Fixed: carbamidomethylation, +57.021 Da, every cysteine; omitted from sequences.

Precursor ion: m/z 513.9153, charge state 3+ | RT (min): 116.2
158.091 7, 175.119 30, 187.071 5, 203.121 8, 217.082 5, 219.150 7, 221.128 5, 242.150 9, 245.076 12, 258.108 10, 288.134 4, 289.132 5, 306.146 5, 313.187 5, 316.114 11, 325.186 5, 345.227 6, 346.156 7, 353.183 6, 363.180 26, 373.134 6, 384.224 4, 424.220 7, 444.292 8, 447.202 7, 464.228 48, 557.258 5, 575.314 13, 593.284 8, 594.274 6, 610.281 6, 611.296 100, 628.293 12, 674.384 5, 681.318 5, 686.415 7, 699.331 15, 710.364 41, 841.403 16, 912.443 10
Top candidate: AADEAGLAMVFTGMR
P(correct): 99%
Elemental formula: C65H106N18O21S2 | Precursor mass error: +1.3 ppm | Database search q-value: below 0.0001 | Source protein: Bifunctional purine biosynthesis protein PurH (purH, Q5LN38) | Protein positions: 511-525 | Species: Ruegeria pomeroyi | Measured neutral mass: 1538.724 Da
Marked peaks: y1-NH3 (158.09) | y1 (175.12) | int. AD (187.07) | int. DE-CO (217.08) | int. AGL (242.15) | int. DE (245.08) | b3 (258.11) | int. FTG-H2O (288.13) | y2-NH3 (289.13) | int. FTG (306.15) | int. AGLA (313.19) | int. ADE (316.11) | y3-NH3 (346.16) | y3 (363.18) | int. DEAG (373.13) | y4-NH3 (447.20) | y4 (464.23) | y5-H2O (593.28) | y5-NH3 (594.27) | b7-H2O (610.28) | y5 (611.30) | b7 (628.29) | b8-H2O (681.32) | b8 (699.33) | y6 (710.36) | y7 (841.40) | y8 (912.44)

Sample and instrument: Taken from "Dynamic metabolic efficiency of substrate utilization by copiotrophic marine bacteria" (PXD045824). Organisms in this study: Alteromonas macleodii and Ruegeria pomeroyi DSS-3. The sample: strain: DSS-3; material: cells; medium: acetate. The proteins had been digested by trypsin. The instrument used was Orbitrap Fusion.